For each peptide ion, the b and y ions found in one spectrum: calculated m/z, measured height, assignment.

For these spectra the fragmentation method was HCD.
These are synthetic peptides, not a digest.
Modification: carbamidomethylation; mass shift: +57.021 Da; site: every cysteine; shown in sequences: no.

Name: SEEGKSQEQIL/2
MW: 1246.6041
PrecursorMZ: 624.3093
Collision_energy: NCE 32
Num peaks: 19
132.102 17 y1+
217.082 100 b2+
245.186 39 y2+
346.124 19 b3+
373.245 2 y3+
373.669 2 b7++
403.146 4 b4+
438.191 19 b8++
502.220 21 b9++
531.241 10 b5+
558.762 5 b10++
618.273 6 b6+
746.332 15 b7+
845.473 2 y7+
875.374 42 b8+
902.494 15 y8+
1003.433 98 b9+
1031.537 20 y9+
1116.517 7 b10+

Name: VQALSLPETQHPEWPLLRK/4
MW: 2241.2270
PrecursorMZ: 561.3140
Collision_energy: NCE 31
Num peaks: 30
147.113 2 y1+
228.134 31 b2+
299.171 17 b3+
303.214 1 y2+
313.721 8 y5++
406.761 2 y6++
412.255 3 b4+
416.298 4 y3+
471.282 1 y7++
499.287 7 b5+
511.944 1 y12+++
519.808 11 y8++
529.382 5 y4+
544.295 57 y13+++
581.990 4 y14+++
588.338 6 y9++
612.372 3 b6+
626.435 17 y5+
651.346 1 b12++
652.367 1 y10++
702.891 16 y11++
767.412 13 y12++
812.514 7 y6+
815.939 100 y13++
872.481 6 y14++
915.997 18 y15++
941.557 1 y7+
972.539 1 y16++
1038.609 18 y8+
1175.668 3 y9+

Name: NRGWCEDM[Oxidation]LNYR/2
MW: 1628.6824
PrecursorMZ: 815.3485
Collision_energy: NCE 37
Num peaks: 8
175.119 48 y1+
271.151 26 b2+
338.182 21 y2+
452.225 13 y3+
565.309 18 y4+
674.283 8 b5+
803.325 9 b6+
918.352 100 b7+

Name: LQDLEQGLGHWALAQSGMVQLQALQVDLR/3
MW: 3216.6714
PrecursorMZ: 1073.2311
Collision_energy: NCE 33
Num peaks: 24
175.119 46 y1+
242.150 54 b2+
288.203 100 y2+
357.177 46 b3+
403.230 19 y3+
470.261 10 b4+
502.298 20 y4+
599.304 13 b5+
630.357 30 y5+
674.836 7 b12++
727.362 9 b6+
743.441 30 y6+
814.478 60 y7+
874.442 9 b16++
902.952 10 b17++
942.537 79 y8+
1055.621 65 y9+
1091.548 14 b10+
1183.679 58 y10+
1282.748 25 y11+
1348.664 19 b12+
1413.788 18 y12+
1470.810 17 y13+
1557.842 19 y14+

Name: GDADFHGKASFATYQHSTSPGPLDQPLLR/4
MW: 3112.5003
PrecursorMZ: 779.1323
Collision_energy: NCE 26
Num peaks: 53
173.056 3 b2+
175.119 9 y1+
244.093 8 b3+
249.674 16 y4++
288.203 4 y2+
359.120 5 b4+
371.216 4 y6++
401.287 5 y3+
450.204 2 b9++
476.285 63 y8++
493.720 4 b10++
498.340 100 y4+
504.795 3 y9++
506.188 3 b5+
553.322 60 y10++
567.254 8 b11++
596.838 7 y11++
602.773 11 b12++
607.604 7 b17+++
626.398 41 y5+
637.330 2 y17+++
641.287 4 b18+++
643.247 8 b6+
653.297 6 b13++
670.298 15 b19+++
700.269 2 b7+
721.656 29 b21+++
734.828 4 b14++
741.425 81 y6+
754.007 8 b22+++
759.407 6 y14++
791.701 10 b23+++
798.857 4 b15++
828.363 5 b8+
830.044 8 b24+++
854.509 23 y7+
867.387 11 b16++
872.730 6 b25+++
899.401 3 b9+
910.903 5 b17++
951.562 14 y8+
955.492 9 y17++
961.427 12 b18++
986.433 3 b10+
991.010 8 y18++
1004.943 46 b19++
1008.584 16 y9+
1081.980 81 b21++
1105.636 17 y10+
1187.048 5 b23++
1192.668 4 y11+
1244.562 10 b24++
1293.716 3 y12+

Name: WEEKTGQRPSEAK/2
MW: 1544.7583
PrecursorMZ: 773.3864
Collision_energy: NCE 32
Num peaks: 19
147.113 13 y1+
218.150 21 y2+
316.129 32 b2+
445.172 10 b3+
531.277 27 y5+
551.304 33 y10++
573.267 14 b4+
615.826 71 y11++
664.815 18 b11++
674.314 18 b5+
680.347 34 y12++
687.378 11 y6+
700.334 20 b12++
815.437 11 y7+
872.458 58 y8+
973.506 100 y9+
1015.496 15 b8+
1101.601 35 y10+
1230.644 44 y11+

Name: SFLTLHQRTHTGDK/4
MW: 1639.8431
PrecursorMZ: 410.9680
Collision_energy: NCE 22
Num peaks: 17
147.113 4 y1+
235.108 9 b2+
348.192 1 b3+
350.195 1 b6++
360.516 2 y9+++
398.211 4 y10+++
407.712 1 y7++
420.209 1 y4+
431.893 17 y11+++
449.239 1 b4+
469.588 100 y12+++
471.741 3 y8++
518.611 12 y13+++
540.271 9 y9++
596.813 10 y10++
647.337 14 y11++
703.879 1 y12++

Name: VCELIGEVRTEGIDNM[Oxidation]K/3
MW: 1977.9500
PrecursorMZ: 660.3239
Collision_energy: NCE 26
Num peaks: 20
147.113 2 y1+
260.106 35 b2+
294.148 1 y2+
389.149 24 b3+
408.191 6 y3+
502.233 15 b4+
523.218 2 y4+
540.261 2 y9++
589.795 11 y10++
615.317 6 b5+
654.317 12 y11++
672.335 1 b12++
672.339 1 b6+
682.827 72 y12++
693.324 1 y6+
739.369 46 y13++
795.911 44 y14++
860.433 100 y15++
923.414 1 y8+
940.448 24 y16++

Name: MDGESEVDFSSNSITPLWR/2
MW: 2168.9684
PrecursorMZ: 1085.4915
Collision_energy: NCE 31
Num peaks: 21
175.119 22 y1+
247.075 13 b2+
304.096 15 b3+
361.198 13 y2+
433.139 16 b4+
571.335 100 y4+
649.213 10 b6+
672.383 54 y5+
748.282 4 b7+
785.467 13 y6+
863.309 10 b8+
872.499 21 y7+
986.542 22 y8+
1010.377 4 b9+
1073.574 32 y9+
1160.606 62 y10+
1307.674 50 y11+
1422.701 88 y12+
1521.770 41 y13+
1650.812 9 y14+
1737.844 9 y15+

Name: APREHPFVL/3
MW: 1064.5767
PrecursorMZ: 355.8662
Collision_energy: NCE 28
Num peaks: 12
132.102 31 y1+
169.097 1 b2+
231.170 1 y2+
296.154 13 b5++
325.198 1 b3+
344.680 34 b6++
418.214 43 b7++
454.241 8 b4+
467.748 6 b8++
591.300 100 b5+
688.353 1 b6+
835.421 4 b7+

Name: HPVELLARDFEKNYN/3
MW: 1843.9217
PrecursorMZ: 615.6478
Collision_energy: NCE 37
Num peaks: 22
133.061 51 y1+
235.119 100 b2+
296.124 31 y2+
334.187 6 b3+
410.167 6 y3+
458.772 5 b8++
463.230 7 b4+
516.285 6 b9++
538.262 8 y4+
576.314 9 b5+
589.819 3 b10++
654.341 27 b11++
691.857 5 y11++
718.388 14 b12++
756.378 10 y12++
775.410 8 b13++
805.912 6 y13++
854.439 4 y14++
1156.538 4 y9+
1269.622 3 y10+
1382.706 3 y11+
1511.749 5 y12+

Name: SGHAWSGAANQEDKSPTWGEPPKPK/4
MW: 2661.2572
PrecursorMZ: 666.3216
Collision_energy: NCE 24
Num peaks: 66
147.113 1 y1+
244.166 8 y2+
282.120 8 b3+
283.687 52 y5++
342.148 1 b7++
348.208 1 y6++
353.157 10 b4+
372.261 1 y3+
376.719 9 y7++
377.667 6 b8++
413.186 10 b9++
451.250 1 y12+++
469.313 10 y4+
469.758 17 y8++
470.207 9 b10++
534.236 14 b11++
539.236 8 b5+
541.910 1 b16+++
566.366 100 y5+
568.809 5 y10++
575.293 5 y15+++
575.592 2 b17+++
598.758 6 b12++
612.325 3 y11++
613.307 7 y16+++
626.268 5 b6+
636.987 5 y17+++
656.271 2 b13++
656.626 5 b19+++
676.372 3 y12++
679.673 2 y19+++
683.290 5 b7+
695.409 10 y6+
699.640 5 b20+++
708.683 4 y20+++
720.319 2 b14++
731.991 1 b21+++
733.886 11 y13++
752.430 43 y7+
754.327 21 b8+
763.835 14 b15++
764.342 13 b22+++
770.710 5 y21+++
794.389 3 y22+++
798.407 21 y14++
812.361 2 b16++
825.364 21 b9+
839.391 1 b24+++
840.075 1 y23+++
859.082 1 y24+++
862.436 11 y15++
862.885 44 b17++
919.458 8 y16++
938.509 11 y8+
939.407 7 b10+
954.976 2 y17++
955.924 8 b18++
984.435 9 b19++
1039.557 2 y9+
1048.956 15 b20++
1062.521 1 y20++
1067.465 1 b11+
1136.610 1 y10+
1196.508 2 b12+
1311.535 2 b13+
1439.630 1 b14+